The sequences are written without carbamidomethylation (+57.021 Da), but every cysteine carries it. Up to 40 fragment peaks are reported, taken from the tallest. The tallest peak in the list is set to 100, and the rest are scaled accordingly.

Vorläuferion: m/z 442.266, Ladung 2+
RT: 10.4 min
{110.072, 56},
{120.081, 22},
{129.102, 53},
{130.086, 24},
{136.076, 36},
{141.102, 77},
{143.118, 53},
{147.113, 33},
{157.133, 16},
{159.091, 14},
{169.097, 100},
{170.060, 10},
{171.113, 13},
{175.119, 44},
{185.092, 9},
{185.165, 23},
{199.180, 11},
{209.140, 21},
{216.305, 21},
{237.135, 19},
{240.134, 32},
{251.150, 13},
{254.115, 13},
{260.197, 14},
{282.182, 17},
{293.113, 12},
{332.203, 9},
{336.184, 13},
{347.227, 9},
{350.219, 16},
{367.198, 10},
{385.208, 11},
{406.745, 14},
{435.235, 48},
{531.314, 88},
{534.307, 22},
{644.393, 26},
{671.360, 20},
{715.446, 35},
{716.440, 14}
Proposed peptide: APALPSSLK [0.50] / APAIPSSLK [0.50]
The I/L forms fit the peaks equally well.
Precursor neutral mass: 882.517 Da
Fragment annotation (top candidate): b2 at 169.097; y5 at 531.314; a2 at 141.102; y1-H2O at 129.102; y1 at 147.113; b3 at 240.134; y6 at 644.393; y1-NH3 at 130.086; int. PAL at 282.182; y8++ at 406.745; y2 at 260.197; int. LPSS at 385.208; int. PS at 185.092; y3 at 347.227

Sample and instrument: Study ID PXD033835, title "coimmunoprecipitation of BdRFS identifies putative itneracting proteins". Taxon: Brachypodium distachyon. Sample conditions: material: leaf; health: healthy; extract: co-immunoprecipitation eluate, in-gel trypsin digest. Proteolysis was carried out with trypsin. Fragment spectra were generated by HCD and measured on Q Exactive HF.